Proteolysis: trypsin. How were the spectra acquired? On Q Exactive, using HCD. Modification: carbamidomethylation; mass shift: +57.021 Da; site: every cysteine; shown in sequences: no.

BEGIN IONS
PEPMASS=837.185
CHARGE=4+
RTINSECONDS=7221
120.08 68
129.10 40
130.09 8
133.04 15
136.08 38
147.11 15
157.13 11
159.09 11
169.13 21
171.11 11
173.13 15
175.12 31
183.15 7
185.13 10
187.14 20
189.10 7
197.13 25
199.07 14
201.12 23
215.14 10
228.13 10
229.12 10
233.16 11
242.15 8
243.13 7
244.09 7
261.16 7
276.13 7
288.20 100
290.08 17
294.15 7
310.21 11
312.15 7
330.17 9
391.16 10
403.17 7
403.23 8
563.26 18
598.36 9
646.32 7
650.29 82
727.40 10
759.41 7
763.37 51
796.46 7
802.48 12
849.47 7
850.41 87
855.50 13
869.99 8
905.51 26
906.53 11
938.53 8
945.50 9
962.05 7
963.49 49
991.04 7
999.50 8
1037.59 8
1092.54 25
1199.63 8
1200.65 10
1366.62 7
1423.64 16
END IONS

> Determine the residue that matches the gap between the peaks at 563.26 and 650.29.
The match is serine (S): gap 87.03, residue mass 87.03.

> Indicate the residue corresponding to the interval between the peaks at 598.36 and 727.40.
Observed 129.04, residue mass 129.04, matched to glutamate (E).

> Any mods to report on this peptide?
Yes - deamidation on N14.

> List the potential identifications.
1. KLENLEKPVIAAIN(deam)GFALGGGCELSLSCDIR [very likely]

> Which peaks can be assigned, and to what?
y2 at 288.20, y7 at 850.41, y5 at 650.29, Imm-F at 120.08, y6 at 763.37, y8 at 963.49, y1 at 175.12, b17^2 at 905.51, y9 at 1092.54, int PV at 197.13, int LS at 201.12, int PV-CO at 169.13, y4 at 563.26, int CE at 290.08, y13 at 1423.64, Imm-C(cam) at 133.04, int LS-CO at 173.13, b7 at 855.50, int LG at 171.11, int PVI at 310.21, int IA-CO at 157.13, int IA at 185.13, int N(deam)GFA at 391.16, int LE-CO at 215.14, int NL at 228.13, b6 at 727.40, int IN(deam) at 229.12, int ELS at 330.17, y8-H2O at 945.50, b5 at 598.36, y3 at 403.23, int ALG at 242.15, b16^2 at 869.99, int EN at 244.09, int GFA at 276.13, b18^2 at 962.05, int LE at 243.13, int CEL at 403.17, y12 at 1366.62, int ELS-H2O at 312.15, b15^2 at 796.46

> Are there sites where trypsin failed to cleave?
1 skipped, after K1.

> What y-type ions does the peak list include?
y1, y2, y3, y4, y5, y6, y7, y8, y9, y12 and y13.

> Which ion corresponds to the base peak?
m/z 288.20 is assigned as y2, that is, the last 2 residues (IR), charge 1+.